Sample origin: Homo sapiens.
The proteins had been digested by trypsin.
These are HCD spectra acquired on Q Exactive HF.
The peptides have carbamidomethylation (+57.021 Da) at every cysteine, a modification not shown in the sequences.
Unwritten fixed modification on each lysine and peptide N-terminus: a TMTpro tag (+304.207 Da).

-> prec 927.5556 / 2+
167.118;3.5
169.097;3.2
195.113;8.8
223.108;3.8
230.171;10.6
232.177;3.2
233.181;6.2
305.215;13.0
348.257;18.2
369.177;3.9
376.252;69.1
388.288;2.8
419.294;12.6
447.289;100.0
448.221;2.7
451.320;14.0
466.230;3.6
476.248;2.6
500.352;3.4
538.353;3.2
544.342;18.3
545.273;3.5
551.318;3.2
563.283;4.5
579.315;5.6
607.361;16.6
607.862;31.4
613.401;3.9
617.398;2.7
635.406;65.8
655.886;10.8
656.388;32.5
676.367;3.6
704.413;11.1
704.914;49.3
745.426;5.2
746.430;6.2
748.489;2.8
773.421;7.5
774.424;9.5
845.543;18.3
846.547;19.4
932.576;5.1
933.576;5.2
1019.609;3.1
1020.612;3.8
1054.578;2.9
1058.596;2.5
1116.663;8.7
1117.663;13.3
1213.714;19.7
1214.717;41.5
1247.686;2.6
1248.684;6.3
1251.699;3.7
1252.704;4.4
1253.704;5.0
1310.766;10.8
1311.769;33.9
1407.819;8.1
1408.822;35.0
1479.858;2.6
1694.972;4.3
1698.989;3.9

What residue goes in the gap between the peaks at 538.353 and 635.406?
With a residue mass of 97.053, proline (P) matches the gap of 97.053.

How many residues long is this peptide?
Its length is 13 residues.

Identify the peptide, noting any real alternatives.
AAPPPPSSPLPSK
P(correct): 0.99

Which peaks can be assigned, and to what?
ion	m/z
y1	451.320
y2	538.353
y3	635.406
y4	748.489
y5	845.543
y6	932.576
y7	1019.609
y8	1116.663
y9	1213.714
y9++	607.361
y10	1310.766
y10++	655.886
y11	1407.819
y11++	704.413
b1	376.252
b2	447.289
b3	544.342
y3-H2O	617.398
a1	348.257
a2	419.294
int PP-CO	167.118
int AP	169.097
int PP	195.113
int PPSS	369.177
int PPPSS	466.230
int PPPPS	476.248
int PPPPSS	563.283
int PPSSPL	579.315
whole tag	305.215
y5 13C	846.547
y6 13C	933.576
y7 13C	1020.612

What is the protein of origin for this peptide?
Ubiquitin-associated protein 2-like (UBAP2L, Q14157), residues 447 to 459.